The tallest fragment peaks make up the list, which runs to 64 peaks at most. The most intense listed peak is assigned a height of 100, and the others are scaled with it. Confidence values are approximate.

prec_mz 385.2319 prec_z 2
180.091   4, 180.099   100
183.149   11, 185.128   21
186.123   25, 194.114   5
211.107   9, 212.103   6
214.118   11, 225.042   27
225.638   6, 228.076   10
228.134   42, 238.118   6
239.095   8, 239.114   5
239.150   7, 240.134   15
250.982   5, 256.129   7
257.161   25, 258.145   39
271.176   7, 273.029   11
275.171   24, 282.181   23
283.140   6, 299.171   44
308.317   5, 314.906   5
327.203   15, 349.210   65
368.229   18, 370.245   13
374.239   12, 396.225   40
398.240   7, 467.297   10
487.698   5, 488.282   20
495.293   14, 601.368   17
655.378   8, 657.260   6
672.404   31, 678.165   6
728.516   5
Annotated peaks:
mz,ion
275.171,y2
374.239,y3
488.282,y4
601.368,y5
672.404,y6
282.181,b3
396.225,b4
495.293,b5
257.161,y2-H2O
258.145,y2-NH3
655.378,y6-NH3
368.229,a4
467.297,a5
299.171,int AIN
327.203,int INV
398.240,int AINV
Ranking: {"PAINVQK": "high"}
Modifications: none; Elemental formula: C34H60N10O10; Calculated monoisotopic mass: 768.4494 Da; Precursor mass error: -0.2 ppm; Matched intensity: 43%; Bonds covered: 5 of 6; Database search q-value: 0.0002; Protein: ABC transporter, periplasmic substrate-binding protein (CT0670, Q8KEL8); Organism: Chlorobaculum tepidum; Measured neutral mass: 768.449 Da; Termini: one end was not made by the enzyme

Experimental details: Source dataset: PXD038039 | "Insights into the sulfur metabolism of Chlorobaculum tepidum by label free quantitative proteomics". Source species: Chlorobaculum tepidum TLS. Recorded for this sample: material: whole cell lysate; time: 40 hours post incubation. Cleaved with trypsin. MS/MS fragmentation: HCD.